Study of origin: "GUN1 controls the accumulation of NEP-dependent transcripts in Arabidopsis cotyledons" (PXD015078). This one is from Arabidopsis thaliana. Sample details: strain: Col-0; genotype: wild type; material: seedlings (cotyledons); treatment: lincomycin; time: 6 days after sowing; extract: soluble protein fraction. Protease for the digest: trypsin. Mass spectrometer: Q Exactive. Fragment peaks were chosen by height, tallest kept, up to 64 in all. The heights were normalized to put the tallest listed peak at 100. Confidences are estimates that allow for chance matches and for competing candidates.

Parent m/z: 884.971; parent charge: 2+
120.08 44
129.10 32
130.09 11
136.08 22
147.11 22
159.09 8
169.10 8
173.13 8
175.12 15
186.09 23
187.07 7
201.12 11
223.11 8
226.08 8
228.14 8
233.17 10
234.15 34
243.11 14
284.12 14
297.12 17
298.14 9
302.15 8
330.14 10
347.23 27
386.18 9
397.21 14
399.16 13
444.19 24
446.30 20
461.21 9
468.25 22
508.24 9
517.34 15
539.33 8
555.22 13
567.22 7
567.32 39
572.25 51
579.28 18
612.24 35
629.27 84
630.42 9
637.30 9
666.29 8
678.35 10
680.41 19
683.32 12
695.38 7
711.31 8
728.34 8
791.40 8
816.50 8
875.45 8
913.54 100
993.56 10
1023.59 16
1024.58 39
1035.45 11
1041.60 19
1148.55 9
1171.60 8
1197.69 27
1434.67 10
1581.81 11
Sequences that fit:
#1 (pyro)-EFANQGVQPGELAVISK, probability 0.75
Assigned peaks: 147.11: y1 +K, 234.15: y2 +S, 347.23: y3 +I, 446.30: y4 +V, 517.34: y5 +A, 630.42: y6 +L, 816.50: y8 +GE, 913.54: y9 +P, 1041.60: y10 +Q, 1197.69: y12 +GV, 330.14: b3 +(pyro)-EFA, 444.19: b4 +N, 572.25: b5 +Q, 629.27: b6 +G, 728.34: b7 +V, 129.10: y1-18, 130.09: y1-17, 1023.59: y10-18, 1024.58: y10-17, 555.22: b5-17, 612.24: b6-17, 711.31: b7-17, 302.15: a3, 173.13: int(IS-28), 186.09: int(AN), 187.07: int(GE), 201.12: int(IS), 228.14: int(VQ), 243.11: int(NQ), 284.12: int(PGE), 397.21: int(PGEL), 461.21: int(FANQ), 468.25: int(PGELA), 567.32: int(PGELAV), 120.08: imm. F